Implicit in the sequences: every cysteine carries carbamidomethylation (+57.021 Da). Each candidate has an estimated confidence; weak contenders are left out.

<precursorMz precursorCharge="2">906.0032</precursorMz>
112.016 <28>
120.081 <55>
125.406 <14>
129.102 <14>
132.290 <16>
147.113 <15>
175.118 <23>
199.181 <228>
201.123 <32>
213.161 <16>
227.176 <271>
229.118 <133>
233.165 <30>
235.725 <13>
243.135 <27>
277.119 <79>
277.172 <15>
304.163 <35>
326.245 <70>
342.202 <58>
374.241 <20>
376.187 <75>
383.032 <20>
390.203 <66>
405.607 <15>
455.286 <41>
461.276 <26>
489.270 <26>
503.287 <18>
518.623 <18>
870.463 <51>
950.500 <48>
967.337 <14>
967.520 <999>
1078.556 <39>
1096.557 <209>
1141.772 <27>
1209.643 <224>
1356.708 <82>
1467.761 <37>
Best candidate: IIVEFIEPPLNLEER - firm
Modified residues: none
Formula: C84H135N19O25
Theoretical neutral mass: 1809.9877 Da
Bond coverage: 9 of 14
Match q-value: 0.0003
Order taken from the database: P9-E13
Peak assignments:
  967.520 y8
  227.176 b2
  199.181 a2
  1209.643 y10
  1096.557 y9
  229.118 VE internal
  1356.708 y11
  277.119 EF internal
  376.187 VEF internal
  326.245 b3
  390.203 EFI internal
  342.202 IVE internal
  120.081 imm F
  870.463 y7
  950.500 y8-NH3
  455.286 b4
  1078.556 y9-H2O
  1467.761 y12-H2O
  304.163 y2
  201.123 VE-CO internal
  243.135 IE internal
  489.270 IVEF internal
  175.118 y1
  213.161 IV internal

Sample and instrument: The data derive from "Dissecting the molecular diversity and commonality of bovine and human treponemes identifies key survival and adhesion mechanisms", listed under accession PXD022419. Sample conditions: organism: Treponema pedis; material: cell pellet. Digestion of the proteins employed trypsin. Mass spectrometer: Q Exactive.